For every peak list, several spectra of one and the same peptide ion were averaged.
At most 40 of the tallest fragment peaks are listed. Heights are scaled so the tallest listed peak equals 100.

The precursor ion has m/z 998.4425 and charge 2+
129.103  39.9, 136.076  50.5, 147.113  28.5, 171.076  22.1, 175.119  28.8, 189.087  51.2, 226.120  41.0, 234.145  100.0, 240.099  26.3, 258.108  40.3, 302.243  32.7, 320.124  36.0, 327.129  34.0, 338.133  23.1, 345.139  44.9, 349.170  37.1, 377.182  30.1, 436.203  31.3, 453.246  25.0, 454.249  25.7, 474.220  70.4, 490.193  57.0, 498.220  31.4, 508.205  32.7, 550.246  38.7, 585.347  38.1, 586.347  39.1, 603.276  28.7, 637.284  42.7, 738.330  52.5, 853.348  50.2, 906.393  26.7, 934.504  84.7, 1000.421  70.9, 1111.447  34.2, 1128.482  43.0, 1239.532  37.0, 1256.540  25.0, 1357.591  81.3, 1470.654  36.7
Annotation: y1 at 147.11, y2 at 234.15, y3 at 349.17, y4 at 436.20, y5 at 550.25, y6 at 637.28, y7 at 738.33, y8 at 853.35, y9 at 1000.42, y10 at 1128.48, y11 at 1256.54, y12 at 1357.59, y13 at 1470.65, b2 at 189.09, y1-H2O at 129.10, y10-NH3 at 1111.45, b2-H2O at 171.08, b3-H2O at 258.11, b4-H2O at 345.14, b5-H2O at 508.21, int. SSY-H2O at 320.12, int. SSY at 338.13, imm. Y at 136.08
Leading candidate: STSSYLTQQFDTSNSN(+0.98)SK (0.99)
Share of listed intensity explained: 61%

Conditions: Species sampled: Escherichia coli. The data were collected using HCD fragmentation.